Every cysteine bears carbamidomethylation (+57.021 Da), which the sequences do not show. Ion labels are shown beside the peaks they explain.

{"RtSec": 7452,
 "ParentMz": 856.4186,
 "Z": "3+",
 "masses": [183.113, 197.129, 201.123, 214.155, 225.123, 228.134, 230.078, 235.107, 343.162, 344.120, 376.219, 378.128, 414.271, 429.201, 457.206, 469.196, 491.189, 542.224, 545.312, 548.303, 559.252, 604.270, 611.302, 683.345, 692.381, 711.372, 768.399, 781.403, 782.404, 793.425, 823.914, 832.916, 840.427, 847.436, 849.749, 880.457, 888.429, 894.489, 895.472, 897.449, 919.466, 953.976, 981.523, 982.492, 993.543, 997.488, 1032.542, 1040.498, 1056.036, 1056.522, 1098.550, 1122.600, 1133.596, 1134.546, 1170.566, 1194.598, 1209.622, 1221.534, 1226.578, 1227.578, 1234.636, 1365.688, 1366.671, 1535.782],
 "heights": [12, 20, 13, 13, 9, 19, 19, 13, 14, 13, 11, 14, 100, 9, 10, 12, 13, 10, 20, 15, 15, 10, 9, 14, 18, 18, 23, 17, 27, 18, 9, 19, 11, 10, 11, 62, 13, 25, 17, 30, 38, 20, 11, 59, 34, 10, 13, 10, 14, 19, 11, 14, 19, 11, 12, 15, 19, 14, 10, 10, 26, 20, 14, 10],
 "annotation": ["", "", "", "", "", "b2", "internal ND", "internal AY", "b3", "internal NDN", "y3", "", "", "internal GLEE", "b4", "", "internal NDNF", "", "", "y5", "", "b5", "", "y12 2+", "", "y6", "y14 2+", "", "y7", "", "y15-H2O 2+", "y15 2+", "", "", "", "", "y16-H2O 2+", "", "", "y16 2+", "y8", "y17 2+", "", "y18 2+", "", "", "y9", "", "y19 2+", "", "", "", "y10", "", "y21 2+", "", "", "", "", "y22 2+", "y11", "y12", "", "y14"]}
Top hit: INDNFGLEEGLMTTIHAYTATQK [near certain, 99%]
Mods: none
Molecular formula: C112H175N29O38S
Calculated mass: 2566.2374 Da
Mass error: -1.3 ppm
Share of listed intensity explained: 46%
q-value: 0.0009
Protein: Glyceraldehyde-3-phosphate dehydrogenase (NEMVEDRAFT_v1g243086, A7S5Y2)
Protein positions: 162-184
Organism: Nematostella vectensis
Measured neutral mass: 2566.234 Da
Peptide ends: one end was not made by the enzyme

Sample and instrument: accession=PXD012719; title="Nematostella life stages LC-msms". Organism(s): Nematostella vectensis. Cleavage enzyme: trypsin. These are HCD spectra acquired on Q Exactive.